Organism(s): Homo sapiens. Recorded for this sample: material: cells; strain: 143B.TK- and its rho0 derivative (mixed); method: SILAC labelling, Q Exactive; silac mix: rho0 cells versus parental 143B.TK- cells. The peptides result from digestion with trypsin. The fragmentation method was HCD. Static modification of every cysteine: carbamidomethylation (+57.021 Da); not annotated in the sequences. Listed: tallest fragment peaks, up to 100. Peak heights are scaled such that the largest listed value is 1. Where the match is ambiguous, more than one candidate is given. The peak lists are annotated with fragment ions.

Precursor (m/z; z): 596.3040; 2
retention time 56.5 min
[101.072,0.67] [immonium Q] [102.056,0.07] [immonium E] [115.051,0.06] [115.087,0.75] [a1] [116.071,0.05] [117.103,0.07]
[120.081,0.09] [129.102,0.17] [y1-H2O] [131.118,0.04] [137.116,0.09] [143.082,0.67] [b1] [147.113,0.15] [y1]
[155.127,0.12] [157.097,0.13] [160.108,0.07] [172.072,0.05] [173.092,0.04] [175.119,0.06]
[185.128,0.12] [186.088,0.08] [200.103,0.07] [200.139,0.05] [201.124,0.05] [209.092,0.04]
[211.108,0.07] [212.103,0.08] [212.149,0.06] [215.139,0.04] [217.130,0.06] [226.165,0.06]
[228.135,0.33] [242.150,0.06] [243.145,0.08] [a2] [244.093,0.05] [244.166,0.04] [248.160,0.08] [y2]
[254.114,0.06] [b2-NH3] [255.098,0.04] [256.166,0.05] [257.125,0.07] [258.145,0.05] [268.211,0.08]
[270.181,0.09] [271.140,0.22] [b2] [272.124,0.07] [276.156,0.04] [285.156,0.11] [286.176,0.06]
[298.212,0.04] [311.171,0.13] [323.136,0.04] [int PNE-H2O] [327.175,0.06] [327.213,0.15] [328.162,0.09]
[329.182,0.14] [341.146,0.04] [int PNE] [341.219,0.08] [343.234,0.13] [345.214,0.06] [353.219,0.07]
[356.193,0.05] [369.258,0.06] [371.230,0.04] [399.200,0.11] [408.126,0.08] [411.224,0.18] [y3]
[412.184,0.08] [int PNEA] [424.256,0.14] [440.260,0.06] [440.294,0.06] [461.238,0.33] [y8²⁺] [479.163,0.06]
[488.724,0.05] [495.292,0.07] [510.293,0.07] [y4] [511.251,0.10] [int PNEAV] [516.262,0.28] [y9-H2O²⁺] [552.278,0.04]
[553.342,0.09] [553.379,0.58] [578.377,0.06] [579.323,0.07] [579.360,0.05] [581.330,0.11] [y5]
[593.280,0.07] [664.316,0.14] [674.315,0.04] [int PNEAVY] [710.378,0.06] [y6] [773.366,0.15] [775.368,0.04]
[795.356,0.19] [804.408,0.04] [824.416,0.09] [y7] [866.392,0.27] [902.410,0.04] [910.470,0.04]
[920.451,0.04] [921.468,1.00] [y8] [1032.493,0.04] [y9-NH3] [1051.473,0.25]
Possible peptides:
1. (carb)-VQPNEAVYTK (prob. 0.99)
Molecular formula: C52H82N14O18 | Matched intensity: 45% | Bonds covered: 9 of 9